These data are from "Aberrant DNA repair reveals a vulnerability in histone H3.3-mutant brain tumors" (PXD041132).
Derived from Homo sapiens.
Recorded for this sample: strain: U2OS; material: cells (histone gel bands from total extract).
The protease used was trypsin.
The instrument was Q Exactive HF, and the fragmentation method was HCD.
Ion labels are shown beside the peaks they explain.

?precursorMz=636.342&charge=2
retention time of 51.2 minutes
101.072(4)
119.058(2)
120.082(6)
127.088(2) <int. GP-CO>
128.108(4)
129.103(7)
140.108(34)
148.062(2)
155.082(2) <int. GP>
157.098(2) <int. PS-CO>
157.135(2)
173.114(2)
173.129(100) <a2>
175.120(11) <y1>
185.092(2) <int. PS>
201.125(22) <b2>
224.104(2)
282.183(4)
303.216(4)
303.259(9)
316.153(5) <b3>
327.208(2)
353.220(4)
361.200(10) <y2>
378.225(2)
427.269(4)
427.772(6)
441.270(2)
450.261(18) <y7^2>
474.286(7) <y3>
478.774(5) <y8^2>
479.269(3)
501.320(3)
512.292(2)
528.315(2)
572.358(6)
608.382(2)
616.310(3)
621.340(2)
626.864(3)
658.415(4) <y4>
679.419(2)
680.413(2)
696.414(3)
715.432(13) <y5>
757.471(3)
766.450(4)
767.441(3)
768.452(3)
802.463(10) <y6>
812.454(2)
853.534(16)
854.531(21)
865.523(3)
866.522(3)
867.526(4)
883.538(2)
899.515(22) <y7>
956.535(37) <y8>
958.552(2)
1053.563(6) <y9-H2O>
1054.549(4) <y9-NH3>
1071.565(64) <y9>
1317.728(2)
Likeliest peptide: TVDGPSGK(prop)LWR
Estimated probability: 90%
Alternatives: n/a
Modified residues: propionylation on K8; Formula: C57H90N16O17; Backbone bonds with an ion: 9 of 10; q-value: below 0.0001; Source protein: Glyceraldehyde-3-phosphate dehydrogenase (GAPDH, P04406); Position in protein: 187-197; Precursor neutral mass: 1270.669 Da; Order taken from the database: T1-V2